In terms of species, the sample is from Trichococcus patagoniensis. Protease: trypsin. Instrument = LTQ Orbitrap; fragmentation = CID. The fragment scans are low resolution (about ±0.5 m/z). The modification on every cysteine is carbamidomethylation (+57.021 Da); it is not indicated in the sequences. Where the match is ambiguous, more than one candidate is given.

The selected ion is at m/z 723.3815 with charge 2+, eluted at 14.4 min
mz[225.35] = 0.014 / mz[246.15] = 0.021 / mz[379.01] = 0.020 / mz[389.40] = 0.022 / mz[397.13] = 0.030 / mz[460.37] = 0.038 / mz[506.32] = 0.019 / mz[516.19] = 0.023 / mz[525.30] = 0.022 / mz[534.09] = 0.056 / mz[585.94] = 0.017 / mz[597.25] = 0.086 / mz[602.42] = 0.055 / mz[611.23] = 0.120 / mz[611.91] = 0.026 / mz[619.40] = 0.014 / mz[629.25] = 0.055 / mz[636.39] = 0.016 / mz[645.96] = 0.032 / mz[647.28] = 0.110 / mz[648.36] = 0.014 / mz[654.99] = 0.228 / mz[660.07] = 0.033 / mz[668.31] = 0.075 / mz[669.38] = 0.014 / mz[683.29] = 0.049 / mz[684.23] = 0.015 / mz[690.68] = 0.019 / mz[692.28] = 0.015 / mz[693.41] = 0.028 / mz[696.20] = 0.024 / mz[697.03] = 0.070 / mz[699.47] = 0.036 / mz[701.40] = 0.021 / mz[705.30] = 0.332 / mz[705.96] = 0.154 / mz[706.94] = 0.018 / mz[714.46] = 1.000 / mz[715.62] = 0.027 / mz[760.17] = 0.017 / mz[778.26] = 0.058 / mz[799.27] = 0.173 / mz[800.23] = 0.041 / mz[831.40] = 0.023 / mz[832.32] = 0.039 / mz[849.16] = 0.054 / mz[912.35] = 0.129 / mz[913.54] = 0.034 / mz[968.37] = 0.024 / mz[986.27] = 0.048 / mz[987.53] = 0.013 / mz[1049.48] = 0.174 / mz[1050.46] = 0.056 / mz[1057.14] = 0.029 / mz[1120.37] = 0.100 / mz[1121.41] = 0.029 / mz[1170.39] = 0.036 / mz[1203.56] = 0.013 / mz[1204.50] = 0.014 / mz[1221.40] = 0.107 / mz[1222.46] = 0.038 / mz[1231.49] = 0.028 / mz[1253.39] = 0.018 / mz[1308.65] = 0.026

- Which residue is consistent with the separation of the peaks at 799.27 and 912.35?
  The distance between the peaks is 113.08, which fits the residue mass of leucine or isoleucine (L/I), 113.08.

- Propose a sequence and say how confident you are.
  HSTAHLMAHALTR
Estimated confidence: confident, 99%

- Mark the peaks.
  379.01 = b(4)-H2O, 397.13 = b(4), 460.37 = y(4), 516.19 = b(5)-H2O, 525.30 = y(9)++, 534.09 = b(5), 597.25 = y(5), 611.23 = y(11)++, 629.25 = b(6)-H2O, 647.28 = b(6), 648.36 = b(6) isotope, 654.99 = y(12)++, 668.31 = y(6), 669.38 = y(6) isotope, 714.46 = precursor-H2O++, 778.26 = b(7), 799.27 = y(7), 800.23 = y(7) isotope, 831.40 = b(8)-H2O, 849.16 = b(8), 912.35 = y(8), 913.54 = y(8) isotope, 968.37 = b(9)-H2O, 986.27 = b(9), 1049.48 = y(9), 1050.46 = y(9) isotope, 1120.37 = y(10), 1121.41 = y(10) isotope, 1170.39 = b(11), 1221.40 = y(11), 1222.46 = y(11) isotope, 1308.65 = y(12)

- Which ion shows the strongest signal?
  What appears at m/z 714.46 is precursor-H2O++, namely the whole peptide after loss of water.

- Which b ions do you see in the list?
  b4, b5, b6, b7, b8, b9 and b11.

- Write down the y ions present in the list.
  y4, y5, y6, y7, y8, y9, y10, y11 and y12.

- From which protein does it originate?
  Threonine--tRNA ligase (thrS, A0A2T5IQX5), residues 75 to 87.